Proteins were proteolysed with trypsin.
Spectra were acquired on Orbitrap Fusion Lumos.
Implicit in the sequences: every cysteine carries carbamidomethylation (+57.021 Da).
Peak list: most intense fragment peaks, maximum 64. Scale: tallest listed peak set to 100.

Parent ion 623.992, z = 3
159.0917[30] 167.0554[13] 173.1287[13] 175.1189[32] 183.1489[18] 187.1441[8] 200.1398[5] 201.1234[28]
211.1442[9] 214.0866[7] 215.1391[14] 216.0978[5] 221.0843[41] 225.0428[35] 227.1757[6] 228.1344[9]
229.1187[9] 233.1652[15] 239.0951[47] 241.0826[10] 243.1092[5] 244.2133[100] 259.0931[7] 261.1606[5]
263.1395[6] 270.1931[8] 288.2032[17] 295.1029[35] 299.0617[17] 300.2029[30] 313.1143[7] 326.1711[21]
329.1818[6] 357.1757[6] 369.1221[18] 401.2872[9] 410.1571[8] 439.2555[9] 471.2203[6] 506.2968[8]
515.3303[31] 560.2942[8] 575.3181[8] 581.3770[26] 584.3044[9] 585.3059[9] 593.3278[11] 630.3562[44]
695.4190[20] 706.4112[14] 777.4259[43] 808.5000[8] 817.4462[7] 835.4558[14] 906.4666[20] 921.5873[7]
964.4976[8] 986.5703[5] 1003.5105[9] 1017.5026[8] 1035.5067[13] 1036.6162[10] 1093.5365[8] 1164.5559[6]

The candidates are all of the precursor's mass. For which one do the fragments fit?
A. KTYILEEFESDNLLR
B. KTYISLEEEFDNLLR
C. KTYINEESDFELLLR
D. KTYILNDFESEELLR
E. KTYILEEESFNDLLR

Choose B, KTYISLEEEFDNLLR.

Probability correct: 99%
Fragment assignments: 175.1189 [y1], 270.1931 [y2-18], 288.2032 [y2], 401.2872 [y3], 506.2968 [b4], 515.3303 [y4], 575.3181 [b5-18], 593.3278 [b5], 630.3562 [y5], 706.4112 [b6], 777.4259 [y6], 817.4462 [b7-18], 835.4558 [b7], 906.4666 [y7], 964.4976 [b8], 1017.5026 [y8-18], 1035.5067 [y8], 1093.5365 [b9], 1164.5559 [y9]